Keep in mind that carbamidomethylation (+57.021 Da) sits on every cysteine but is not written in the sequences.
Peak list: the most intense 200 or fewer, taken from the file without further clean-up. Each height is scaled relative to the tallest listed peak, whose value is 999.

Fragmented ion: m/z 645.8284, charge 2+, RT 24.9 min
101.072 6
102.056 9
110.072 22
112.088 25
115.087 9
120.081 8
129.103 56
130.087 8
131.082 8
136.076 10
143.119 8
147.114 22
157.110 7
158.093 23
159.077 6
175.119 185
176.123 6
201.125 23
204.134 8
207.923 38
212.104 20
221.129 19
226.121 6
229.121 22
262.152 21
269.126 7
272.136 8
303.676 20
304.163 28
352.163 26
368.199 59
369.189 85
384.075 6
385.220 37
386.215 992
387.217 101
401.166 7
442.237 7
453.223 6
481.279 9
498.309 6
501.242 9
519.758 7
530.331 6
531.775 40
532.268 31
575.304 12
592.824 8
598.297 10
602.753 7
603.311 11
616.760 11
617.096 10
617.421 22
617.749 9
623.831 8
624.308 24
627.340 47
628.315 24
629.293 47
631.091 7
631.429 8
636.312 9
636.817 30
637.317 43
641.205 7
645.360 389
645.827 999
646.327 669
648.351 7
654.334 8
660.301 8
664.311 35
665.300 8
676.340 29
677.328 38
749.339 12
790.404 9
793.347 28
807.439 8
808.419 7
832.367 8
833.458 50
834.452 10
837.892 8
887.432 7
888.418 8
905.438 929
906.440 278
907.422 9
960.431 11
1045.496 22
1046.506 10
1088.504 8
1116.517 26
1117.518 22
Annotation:
y1 +R 175.12
y3 +PN 386.22
y4 +D 501.24
y5 +Y 664.31
y6 +E 793.35
y8(2+) +RL 531.78
b2 +VE 229.12
b3 +R 385.22
b4 +L 498.31
b5 +E 627.34
b6 +Y 790.40
b7 +D 905.44
b7(2+) 453.22
b9 +PN 1116.52
y1-18 157.11
y1-17 158.09
y2-17 272.14
y3-17 369.19
y8-17 1045.50
b3-17 368.20
b4-17 481.28
b7-18 887.43
b7-17 888.42
a2 201.13
parent-18(2+) 636.82
parent-17(2+) 637.32
parent(2+) 645.83
internal-PN 212.10
imm. E 102.06
imm. R-17 112.09
imm. Y 136.08
y1+i 176.12
y3+i 387.22
parent(2+)+i 646.33
b7+i 906.44
y8-17+i 1046.51
b9+i 1117.52
Interpretation: VERLEYDPNR
Chance of being right: 99%
Modified residues: none | Monoisotopic mass: 1289.6364 Da | Cleavages seen: 7 of 9 | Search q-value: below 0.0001

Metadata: The material is from Burkholderia sp. H5.7(2011). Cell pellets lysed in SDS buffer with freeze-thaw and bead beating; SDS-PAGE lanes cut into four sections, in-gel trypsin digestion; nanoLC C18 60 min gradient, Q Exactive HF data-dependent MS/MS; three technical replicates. Recorded for this sample: strain: SRS-46; genome: SAMN08567954; material: cells; treatment: untreated (no uranium); dose: 0 µM uranium; time: 1 day; medium: 4 M medium with 0.04% yeast extract. Protein cleavage by trypsin.